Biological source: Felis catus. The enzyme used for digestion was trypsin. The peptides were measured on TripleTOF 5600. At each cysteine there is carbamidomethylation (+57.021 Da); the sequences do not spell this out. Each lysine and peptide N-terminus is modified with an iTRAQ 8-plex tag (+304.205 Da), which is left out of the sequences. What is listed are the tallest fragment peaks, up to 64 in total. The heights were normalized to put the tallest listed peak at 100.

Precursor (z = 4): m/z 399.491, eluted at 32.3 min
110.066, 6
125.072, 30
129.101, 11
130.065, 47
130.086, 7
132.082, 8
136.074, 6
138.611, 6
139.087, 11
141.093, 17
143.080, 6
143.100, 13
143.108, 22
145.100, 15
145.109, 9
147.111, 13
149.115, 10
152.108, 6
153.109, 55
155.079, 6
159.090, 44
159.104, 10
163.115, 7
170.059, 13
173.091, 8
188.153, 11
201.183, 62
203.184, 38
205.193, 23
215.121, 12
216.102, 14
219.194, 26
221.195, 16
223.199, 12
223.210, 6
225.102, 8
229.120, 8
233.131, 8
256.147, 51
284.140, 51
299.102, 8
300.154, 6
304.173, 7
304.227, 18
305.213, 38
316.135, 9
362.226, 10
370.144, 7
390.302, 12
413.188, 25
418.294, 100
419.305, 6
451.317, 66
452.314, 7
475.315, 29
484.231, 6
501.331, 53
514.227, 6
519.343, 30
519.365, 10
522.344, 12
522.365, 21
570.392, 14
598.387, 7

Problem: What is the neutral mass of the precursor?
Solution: Result 1593.935 Da; calc: (m/z − 1.00728) × 4.

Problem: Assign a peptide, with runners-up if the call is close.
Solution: LTPWEAAAK
How sure: 0.95

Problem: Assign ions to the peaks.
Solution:
451.32	y(1)+
522.37	y(2)+
418.29	b(1)+
519.34	b(2)+
501.33	b(2)-H2O+
598.39	b(3)-H2O+
390.30	a(1)+
514.23	internal-TPWE
159.09	imm(W)
305.21	tag ion

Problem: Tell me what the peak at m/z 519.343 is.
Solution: Ion b(2)+ is the peak at m/z 519.343: the first 2 residues (LT), charge 1+.

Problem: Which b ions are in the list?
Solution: b1 and b2.

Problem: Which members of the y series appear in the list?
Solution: y1 and y2.